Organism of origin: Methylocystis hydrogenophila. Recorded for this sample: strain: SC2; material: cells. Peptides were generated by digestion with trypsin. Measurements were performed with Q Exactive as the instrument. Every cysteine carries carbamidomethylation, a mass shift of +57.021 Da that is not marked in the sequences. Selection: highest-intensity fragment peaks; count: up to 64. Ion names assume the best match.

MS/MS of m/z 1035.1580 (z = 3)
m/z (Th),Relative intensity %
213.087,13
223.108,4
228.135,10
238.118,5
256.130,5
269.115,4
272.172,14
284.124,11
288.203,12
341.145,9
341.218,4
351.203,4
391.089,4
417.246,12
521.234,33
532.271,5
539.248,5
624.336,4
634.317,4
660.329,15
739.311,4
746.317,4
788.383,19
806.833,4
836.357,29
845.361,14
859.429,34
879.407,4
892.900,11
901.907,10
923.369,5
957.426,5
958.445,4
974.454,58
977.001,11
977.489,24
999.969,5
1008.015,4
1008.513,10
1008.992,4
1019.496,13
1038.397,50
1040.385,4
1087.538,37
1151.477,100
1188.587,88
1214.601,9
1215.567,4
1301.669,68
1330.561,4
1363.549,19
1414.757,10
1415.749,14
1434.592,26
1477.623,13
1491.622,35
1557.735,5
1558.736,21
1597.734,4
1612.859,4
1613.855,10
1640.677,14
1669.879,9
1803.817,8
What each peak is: 288.20: y2 +LR, 417.25: y3 +E, 532.27: y4 +D, 660.33: y5 +Q, 788.38: y6 +Q, 859.43: y7 +A, 974.45: y8 +D, 1087.54: y9 +L, 1188.59: y10 +T, 1301.67: y11 +I, 1414.76: y12 +I, 1612.86: y14 +PT, 1669.88: y15 +G, 977.00: y18^2 +PDA, 923.37: b7, 1038.40: b8 +D, 1151.48: b9 +I, 1363.55: b11 +PD, 1434.59: b12 +A, 1491.62: b13 +G, 746.32: b13^2, 845.36: b15^2 +PT, 901.91: b16^2 +I, 958.45: b17^2 +I, 957.43: y8-17, 836.36: b15-18^2, 892.90: b16-18^2, 999.97: b18-18^2, 213.09: internal-PD, 238.12: internal-GPT-18, 256.13: internal-GPT, 284.12: internal-PDA, 341.15: internal-PDAG, 391.09: internal-CDD, 539.25: internal-PDAGPT, 1415.75: y12 13C
Candidate: SREQFCDDIPDAGPTIITLDAQQDELR (prob. 99%)
Share of listed intensity explained: 76% | Stretches of unproven order: S1-D7, P10-D11, P14-T15, L26-R27